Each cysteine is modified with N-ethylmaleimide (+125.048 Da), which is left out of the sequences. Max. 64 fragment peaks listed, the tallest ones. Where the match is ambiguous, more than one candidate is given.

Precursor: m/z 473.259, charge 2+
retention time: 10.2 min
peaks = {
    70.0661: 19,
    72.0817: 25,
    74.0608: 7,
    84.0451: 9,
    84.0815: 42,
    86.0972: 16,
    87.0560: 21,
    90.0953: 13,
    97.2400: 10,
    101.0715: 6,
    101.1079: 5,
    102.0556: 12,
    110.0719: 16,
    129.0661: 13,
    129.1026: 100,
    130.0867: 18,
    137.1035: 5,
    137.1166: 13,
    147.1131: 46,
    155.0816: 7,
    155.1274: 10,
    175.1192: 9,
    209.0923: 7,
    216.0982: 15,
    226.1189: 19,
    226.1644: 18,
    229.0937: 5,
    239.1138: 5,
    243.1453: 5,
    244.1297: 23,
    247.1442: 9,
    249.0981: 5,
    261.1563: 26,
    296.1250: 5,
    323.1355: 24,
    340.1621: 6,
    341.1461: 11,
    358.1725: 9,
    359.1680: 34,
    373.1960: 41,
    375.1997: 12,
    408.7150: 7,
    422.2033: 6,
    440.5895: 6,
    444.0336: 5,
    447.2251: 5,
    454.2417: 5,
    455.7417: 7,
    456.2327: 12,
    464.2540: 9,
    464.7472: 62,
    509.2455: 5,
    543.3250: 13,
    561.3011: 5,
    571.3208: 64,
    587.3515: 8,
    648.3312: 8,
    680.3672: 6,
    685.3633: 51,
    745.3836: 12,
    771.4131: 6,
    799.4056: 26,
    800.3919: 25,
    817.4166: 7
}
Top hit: RSDLVNNK
Certainty: fairly confident, 95%
Chemical formula: C38H68N14O14
Calculated monoisotopic mass: 944.5039 Da
Matched intensity: 59%
Bonds covered: 4 of 7
Observed mass: 944.503 Da
Residues the ladder does not order: R1-D3, L4-V5
Labelled peaks: [(129.1026, "y1-18"), (571.3208, "b5"), (464.7472, "precursor-17^2"), (685.3633, "b6"), (147.1131, "y1"), (84.0815, "immonium K-17"), (359.1680, "b3"), (261.1563, "y2"), (799.4056, "b7"), (72.0817, "immonium V"), (244.1297, "y2-17"), (87.0560, "immonium N"), (130.0867, "y1-17"), (86.0972, "immonium L/I"), (543.3250, "a5"), (375.1997, "y3"), (464.2540, "precursor-18^2"), (358.1725, "y3-17"), (587.3515, "y5"), (771.4131, "a7"), (101.1079, "immonium K"), (243.1453, "y2-18"), (454.2417, "b4-18"), (229.0937, "internal-NN")]

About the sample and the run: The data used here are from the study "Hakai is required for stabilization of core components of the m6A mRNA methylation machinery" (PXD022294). The sample material stems from Drosophila melanogaster. Recorded for this sample: strain: S2R+; material: cells; silac mix: Hakai knockdown (heavy) vs lacZ control knockdown (light), forward. Digestion: trypsin. Spectra were recorded on Q Exactive Plus using HCD fragmentation.